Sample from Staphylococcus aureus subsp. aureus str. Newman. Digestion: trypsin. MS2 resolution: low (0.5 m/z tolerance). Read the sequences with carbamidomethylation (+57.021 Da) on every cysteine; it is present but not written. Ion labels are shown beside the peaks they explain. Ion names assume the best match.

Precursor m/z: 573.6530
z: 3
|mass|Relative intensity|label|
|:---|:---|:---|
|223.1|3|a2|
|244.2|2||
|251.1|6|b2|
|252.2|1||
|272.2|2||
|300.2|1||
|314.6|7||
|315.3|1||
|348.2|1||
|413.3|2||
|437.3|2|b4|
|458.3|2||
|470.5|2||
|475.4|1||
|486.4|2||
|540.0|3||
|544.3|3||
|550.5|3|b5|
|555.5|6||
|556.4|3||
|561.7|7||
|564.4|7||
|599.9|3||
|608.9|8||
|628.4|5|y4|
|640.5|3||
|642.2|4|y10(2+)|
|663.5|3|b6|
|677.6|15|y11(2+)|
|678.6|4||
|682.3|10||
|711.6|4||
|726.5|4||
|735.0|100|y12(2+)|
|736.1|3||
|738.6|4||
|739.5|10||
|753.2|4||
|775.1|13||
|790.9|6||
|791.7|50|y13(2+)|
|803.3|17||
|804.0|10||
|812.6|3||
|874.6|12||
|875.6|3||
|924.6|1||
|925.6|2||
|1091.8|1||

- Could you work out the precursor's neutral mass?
  The expression (m/z − 1.00728) × 3 evaluates to 1717.937 Da.

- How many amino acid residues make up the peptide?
  A total of 14 residues.

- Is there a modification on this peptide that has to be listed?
  Yes, the peptide carries a heavy SILAC label on R13 and a heavy SILAC label on R14.

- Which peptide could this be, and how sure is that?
  HLDAIIILSDYNR(+10)R(+10)
Probability: 99%

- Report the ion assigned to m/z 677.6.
  Peak at m/z 677.6, assigned y11(2+): the last 11 residues (AIIILSDYNRR), charge 2+.